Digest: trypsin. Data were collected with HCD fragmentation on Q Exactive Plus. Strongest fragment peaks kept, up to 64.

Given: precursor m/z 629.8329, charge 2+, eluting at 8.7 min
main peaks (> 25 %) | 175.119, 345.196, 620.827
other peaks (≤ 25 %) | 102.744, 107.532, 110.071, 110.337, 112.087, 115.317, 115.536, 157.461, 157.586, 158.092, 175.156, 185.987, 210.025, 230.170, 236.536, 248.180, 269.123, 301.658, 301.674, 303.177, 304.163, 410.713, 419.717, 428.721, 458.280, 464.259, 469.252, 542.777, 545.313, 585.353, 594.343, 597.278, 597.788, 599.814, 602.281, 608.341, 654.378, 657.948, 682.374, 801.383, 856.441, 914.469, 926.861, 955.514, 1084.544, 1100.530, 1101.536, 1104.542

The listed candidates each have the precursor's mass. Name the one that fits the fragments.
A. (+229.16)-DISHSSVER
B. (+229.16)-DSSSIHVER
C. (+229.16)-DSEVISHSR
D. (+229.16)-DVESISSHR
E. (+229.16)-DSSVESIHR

Choice A ((+229.16)-DISHSSVER). Counting the matched b and y ions gives 13 for A, 9 for B, 5 for C, 5 for D and 5 for E.

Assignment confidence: 0.99
Annotation:
175.119  y1
304.163  y2
801.383  y7
914.469  y8
345.196  b1
458.280  b2
545.313  b3
682.374  b4
856.441  b6
428.721  b6(2+)
955.514  b7
1084.544  b8
542.777  b8(2+)
158.092  y1-NH3
419.717  b6-H2O(2+)
469.252  b7-H2O(2+)
654.378  a4
620.827  p-H2O(2+)
110.071  immonium H
112.087  immonium R-NH3
230.170  cleaved tag